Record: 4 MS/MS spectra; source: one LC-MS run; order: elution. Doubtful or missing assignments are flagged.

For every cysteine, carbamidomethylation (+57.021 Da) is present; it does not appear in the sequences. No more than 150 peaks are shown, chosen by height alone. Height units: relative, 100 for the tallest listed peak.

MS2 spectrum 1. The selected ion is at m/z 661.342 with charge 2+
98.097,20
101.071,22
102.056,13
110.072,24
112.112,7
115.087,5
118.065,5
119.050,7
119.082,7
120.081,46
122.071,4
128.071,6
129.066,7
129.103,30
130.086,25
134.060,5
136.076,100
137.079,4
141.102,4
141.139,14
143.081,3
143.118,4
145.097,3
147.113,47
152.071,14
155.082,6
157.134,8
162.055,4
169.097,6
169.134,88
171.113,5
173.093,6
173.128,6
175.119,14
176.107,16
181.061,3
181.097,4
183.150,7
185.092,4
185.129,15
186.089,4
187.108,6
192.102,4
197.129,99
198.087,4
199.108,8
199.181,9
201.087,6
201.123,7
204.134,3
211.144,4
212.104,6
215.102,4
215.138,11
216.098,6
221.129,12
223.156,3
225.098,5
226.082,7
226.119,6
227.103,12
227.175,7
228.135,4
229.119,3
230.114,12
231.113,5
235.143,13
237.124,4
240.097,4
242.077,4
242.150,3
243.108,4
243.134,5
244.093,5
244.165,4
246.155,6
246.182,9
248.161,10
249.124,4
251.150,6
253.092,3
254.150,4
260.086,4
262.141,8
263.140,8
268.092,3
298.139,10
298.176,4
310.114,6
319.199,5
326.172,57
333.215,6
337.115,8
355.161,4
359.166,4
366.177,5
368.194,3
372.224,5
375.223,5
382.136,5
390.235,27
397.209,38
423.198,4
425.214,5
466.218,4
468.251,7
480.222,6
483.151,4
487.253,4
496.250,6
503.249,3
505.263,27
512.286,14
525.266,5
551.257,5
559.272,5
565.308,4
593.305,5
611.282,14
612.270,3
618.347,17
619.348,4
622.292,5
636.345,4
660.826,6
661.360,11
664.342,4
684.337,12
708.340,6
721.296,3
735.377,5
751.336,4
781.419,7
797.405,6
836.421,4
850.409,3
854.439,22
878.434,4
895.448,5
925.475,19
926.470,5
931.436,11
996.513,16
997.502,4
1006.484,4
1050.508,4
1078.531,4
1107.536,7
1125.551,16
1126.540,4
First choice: (+26)-VAEAAGLGDHIDK
Confidence: 0.90
Could also be: none
Theoretical neutral mass: 1320.6674 Da
Peak labels:
147.113,y1
262.141,y2
375.223,y3
512.286,y4
684.337,y6
797.405,y7
854.439,y8
925.475,y9
996.513,y10
1125.551,y11
197.129,b2
326.172,b3
397.209,b4
468.251,b5
525.266,b6
129.103,y1-18
130.086,y1-17
836.421,y8-18
1107.536,y11-18
98.097,a1
169.134,a2
298.176,a3
101.071,int AG-28
115.087,int AA-28
129.066,int AG
143.081,int AA
143.118,int GL-28
171.113,int GL
173.093,int AE-28
201.087,int AE
201.123,int ID-28
223.156,int HI-28
225.098,int DH-28
228.135,int GLG
229.119,int ID
242.150,int AGL
251.150,int HI
253.092,int DH
310.114,int GDH
366.177,int DHI
423.198,int LGDH
102.056,immonium E
110.072,immonium H

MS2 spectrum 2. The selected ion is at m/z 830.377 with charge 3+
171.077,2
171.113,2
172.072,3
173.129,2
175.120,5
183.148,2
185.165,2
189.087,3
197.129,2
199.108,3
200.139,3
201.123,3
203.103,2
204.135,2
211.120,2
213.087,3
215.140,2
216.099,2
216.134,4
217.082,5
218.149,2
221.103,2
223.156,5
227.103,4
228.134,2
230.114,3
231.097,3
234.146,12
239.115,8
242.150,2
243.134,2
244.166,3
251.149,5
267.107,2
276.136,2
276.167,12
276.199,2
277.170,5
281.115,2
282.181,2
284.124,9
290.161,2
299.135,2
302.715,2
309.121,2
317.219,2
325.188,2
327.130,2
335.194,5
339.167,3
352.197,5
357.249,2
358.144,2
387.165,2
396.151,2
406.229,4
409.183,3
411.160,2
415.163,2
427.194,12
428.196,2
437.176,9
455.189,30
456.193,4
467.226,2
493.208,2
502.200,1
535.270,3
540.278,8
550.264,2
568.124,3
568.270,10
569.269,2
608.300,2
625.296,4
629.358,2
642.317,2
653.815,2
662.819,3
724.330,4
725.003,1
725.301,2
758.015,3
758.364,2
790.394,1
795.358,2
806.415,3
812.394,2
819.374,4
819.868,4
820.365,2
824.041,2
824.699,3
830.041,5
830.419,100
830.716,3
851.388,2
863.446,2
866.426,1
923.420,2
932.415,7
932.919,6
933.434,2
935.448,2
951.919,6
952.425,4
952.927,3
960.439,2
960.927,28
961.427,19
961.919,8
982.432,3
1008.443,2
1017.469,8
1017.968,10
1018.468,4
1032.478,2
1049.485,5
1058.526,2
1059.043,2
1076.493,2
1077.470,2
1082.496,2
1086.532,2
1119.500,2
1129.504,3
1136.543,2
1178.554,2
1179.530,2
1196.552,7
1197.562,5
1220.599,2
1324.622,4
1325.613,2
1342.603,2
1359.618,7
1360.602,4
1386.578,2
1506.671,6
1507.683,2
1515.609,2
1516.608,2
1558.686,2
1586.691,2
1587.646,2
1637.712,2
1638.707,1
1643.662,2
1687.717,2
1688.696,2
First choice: SETHIGPEMFYFNERDEATSK via the M+1 peak
Confidence: 0.99
Could also be: none
Theoretical neutral mass: 2487.1013 Da
Peak labels:
234.146,y2
335.194,y3
406.229,y4
535.270,y5
806.415,y7
935.448,y8
1049.485,y9
1196.552,y10
1359.618,y11
1506.671,y12
1637.712,y13
819.374,y13^2+
932.415,y15^2+
960.927,y16^2+
1017.469,y17^2+
724.330,y18^3+
758.015,y19^3+
217.082,b2
455.189,b4
568.270,b5
625.296,b6
851.388,b8
982.432,b9
1129.504,b10
1077.470,b18^2+
216.134,y2-18
1032.478,y9-17
1178.554,y10-18
1179.530,y10-17
1342.603,y11-17
923.420,y15-18^2+
951.919,y16-18^2+
437.176,b4-18
550.264,b5-18
189.087,a2
427.194,a4
540.278,a5
824.041,precursor-18^3+
830.041,precursor^3+
171.113,int IG
199.108,int PE-28
203.103,int ET-28
211.120,int TH-28
213.087,int ET-18
221.103,int TH-18
223.156,int HI-28
227.103,int PE
231.097,int ET
239.115,int TH
251.149,int HI
284.124,int GPE
352.197,int THI
358.144,int PEM
415.163,int GPEM
428.196,a4 M+1
456.193,b4 M+1
569.269,b5 M+1
819.868,y13^2+ M+1
820.365,y13^2+ M+2
932.919,y15^2+ M+1
952.425,y16-18^2+ M+1
952.927,y16-18^2+ M+2
961.427,y16^2+ M+1
1017.968,y17^2+ M+1
1018.468,y17^2+ M+2
1197.562,y10 M+1
1507.683,y12 M+1
1638.707,y13 M+1

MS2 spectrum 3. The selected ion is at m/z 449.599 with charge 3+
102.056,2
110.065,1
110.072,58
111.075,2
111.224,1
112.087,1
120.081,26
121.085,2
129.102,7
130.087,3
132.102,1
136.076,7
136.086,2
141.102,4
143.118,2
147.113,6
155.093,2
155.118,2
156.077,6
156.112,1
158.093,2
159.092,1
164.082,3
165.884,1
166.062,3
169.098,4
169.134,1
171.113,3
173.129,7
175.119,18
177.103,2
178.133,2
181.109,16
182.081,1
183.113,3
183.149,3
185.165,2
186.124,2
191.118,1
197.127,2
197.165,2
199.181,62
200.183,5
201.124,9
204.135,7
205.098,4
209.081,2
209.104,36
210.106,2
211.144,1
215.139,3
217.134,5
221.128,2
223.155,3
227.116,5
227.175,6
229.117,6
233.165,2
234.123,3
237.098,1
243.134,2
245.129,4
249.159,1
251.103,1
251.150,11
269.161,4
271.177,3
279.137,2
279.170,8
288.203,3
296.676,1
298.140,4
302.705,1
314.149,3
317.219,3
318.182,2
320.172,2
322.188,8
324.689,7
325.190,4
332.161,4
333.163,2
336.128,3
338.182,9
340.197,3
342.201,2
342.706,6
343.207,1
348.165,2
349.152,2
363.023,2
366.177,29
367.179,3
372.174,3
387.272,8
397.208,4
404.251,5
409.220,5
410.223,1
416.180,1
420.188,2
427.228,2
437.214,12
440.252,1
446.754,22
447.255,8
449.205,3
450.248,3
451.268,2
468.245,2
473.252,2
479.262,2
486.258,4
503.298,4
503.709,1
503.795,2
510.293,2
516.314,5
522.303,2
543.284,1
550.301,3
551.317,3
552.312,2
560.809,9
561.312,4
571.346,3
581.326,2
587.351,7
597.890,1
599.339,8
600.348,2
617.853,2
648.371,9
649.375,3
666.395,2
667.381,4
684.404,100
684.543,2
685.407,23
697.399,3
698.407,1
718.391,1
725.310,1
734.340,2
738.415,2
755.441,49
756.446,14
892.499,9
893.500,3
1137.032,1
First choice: LIN(deam)LHAPAEVLR
Confidence: 0.99
Could also be: none
Theoretical neutral mass: 1345.7718 Da
Peak labels:
175.119,y1
288.203,y2
387.272,y3
516.314,y4
587.351,y5
684.404,y6
342.706,y6^2+
755.441,y7
892.499,y8
446.754,y8^2+
503.298,y9^2+
560.809,y10^2+
227.175,b2
342.201,b3
296.676,b5^2+
158.093,y1-17
271.177,y2-17
666.395,y6-18
667.381,y6-17
738.415,y7-17
199.181,a2
141.102,int AP-28
169.098,int AP
181.109,int HA-28
201.124,int IN(deam)-28
209.104,int HA
223.155,int LH-28
229.117,int IN(deam)
251.150,int LH
298.140,int PAE
322.188,int LHA
366.177,int N(deam)LH
397.208,int PAEV
437.214,int N(deam)LHA
479.262,int IN(deam)LH
510.293,int PAEVL
102.056,immonium E
110.072,immonium H
112.087,immonium R-17
111.075,immonium H M+1
200.183,a2 M+1
210.106,int HA M+1
343.207,y6^2+ M+1
367.179,int N(deam)LH M+1
447.255,y8^2+ M+1
561.312,y10^2+ M+1
685.407,y6 M+1
756.446,y7 M+1
893.500,y8 M+1

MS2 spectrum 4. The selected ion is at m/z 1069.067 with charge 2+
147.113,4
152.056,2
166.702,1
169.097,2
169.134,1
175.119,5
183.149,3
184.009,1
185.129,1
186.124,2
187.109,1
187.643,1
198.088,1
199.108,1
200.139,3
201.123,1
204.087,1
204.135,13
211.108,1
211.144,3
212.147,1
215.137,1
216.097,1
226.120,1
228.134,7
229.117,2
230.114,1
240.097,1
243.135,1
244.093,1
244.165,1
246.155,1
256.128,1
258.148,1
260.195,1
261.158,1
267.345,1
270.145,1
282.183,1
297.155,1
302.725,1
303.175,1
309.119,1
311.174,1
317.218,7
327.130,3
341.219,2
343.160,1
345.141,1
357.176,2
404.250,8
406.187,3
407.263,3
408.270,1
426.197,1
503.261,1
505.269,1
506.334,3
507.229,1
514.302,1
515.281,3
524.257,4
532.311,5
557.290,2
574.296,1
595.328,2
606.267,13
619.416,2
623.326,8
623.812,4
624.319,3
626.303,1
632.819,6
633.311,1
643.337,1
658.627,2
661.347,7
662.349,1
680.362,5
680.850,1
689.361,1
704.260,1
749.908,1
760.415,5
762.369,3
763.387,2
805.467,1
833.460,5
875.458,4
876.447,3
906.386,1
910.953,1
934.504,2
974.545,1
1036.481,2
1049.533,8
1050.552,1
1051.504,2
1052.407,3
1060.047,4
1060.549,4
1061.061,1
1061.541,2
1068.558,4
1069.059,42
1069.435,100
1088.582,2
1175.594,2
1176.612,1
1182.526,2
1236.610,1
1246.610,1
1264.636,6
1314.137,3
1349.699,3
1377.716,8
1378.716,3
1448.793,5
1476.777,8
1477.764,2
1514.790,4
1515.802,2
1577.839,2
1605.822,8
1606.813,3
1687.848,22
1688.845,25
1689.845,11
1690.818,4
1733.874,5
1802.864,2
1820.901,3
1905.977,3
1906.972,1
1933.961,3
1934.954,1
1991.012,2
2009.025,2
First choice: VD(-h2o)GNRVPITDNTIVEQSLGK
Confidence: 0.80
Could also be: none
Peak labels:
147.113,y1
204.135,y2
317.218,y3
404.250,y4
532.311,y5
661.347,y6
760.415,y7
974.545,y9
1088.582,y10
1514.790,y14
524.257,b5
623.326,b6
833.460,b8
934.504,b9
1049.533,b10
1264.636,b12
632.819,b12^2+
1377.716,b13
689.361,b13^2+
1476.777,b14
1605.822,b15
1733.874,b16
1820.901,b17
910.953,b17^2+
1933.961,b18
1991.012,b19
186.124,y2-18
187.109,y2-17
514.302,y5-18
515.281,y5-17
643.337,y6-18
507.229,b5-17
1246.610,b12-18
623.812,b12-18^2+
680.362,b13-18^2+
680.850,b13-17^2+
1802.864,b17-18
169.097,a2
226.120,a3
595.328,a6
805.467,a8
1060.047,precursor-18^2+
1069.059,precursor^2+
183.149,int PI-28
198.088,int NT-18
201.123,int SL
211.108,int VE-18
211.144,int PI
215.137,int IT
216.097,int NT
229.117,int VE
327.130,int EQS-18
345.141,int EQS
357.176,int VEQ
212.147,int PI M+1
624.319,b12-18^2+ M+1
662.349,y6 M+1
1060.549,precursor-18^2+ M+1
1378.716,b13 M+1
1515.802,y14 M+1
1606.813,b15 M+1
1934.954,b18 M+1

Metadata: Organisms in this study: Caenorhabditis elegans and Homo sapiens. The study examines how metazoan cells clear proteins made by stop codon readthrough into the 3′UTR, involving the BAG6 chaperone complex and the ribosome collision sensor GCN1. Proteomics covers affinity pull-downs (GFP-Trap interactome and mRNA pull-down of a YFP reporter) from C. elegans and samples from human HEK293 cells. Digestion: trypsin. Note that the data were acquired on Q Exactive HF with HCD fragmentation.